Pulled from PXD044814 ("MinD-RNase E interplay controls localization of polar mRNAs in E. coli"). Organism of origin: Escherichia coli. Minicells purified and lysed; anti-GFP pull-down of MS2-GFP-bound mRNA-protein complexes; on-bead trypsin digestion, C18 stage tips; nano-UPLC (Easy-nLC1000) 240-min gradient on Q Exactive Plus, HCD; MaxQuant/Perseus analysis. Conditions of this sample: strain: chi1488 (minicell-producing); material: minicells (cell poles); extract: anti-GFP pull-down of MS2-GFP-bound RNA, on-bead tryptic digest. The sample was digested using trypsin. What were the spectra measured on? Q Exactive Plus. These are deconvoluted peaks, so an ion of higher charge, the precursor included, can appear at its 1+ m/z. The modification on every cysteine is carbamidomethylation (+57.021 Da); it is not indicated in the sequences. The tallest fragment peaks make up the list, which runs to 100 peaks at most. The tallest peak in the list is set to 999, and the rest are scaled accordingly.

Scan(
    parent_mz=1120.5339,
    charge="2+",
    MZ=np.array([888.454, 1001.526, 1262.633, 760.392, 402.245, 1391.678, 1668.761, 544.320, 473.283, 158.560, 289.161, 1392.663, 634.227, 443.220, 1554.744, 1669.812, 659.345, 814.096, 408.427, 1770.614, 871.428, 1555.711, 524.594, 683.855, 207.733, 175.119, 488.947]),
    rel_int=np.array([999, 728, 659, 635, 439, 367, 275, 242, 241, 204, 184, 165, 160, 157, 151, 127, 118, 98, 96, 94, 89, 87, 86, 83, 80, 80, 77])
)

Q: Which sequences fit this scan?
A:
1. SGLNAENYENFIQTDAAINR	99%

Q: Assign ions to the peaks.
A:
175.119 → y1
289.161 → y2
402.245 → y3
443.220 → b5
473.283 → y4
544.320 → y5
659.345 → y6
760.392 → y7
871.428 → y8-NH3
888.454 → y8
1001.526 → y9
1262.633 → y11
1391.678 → y12
1554.744 → y13

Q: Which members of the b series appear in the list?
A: b5.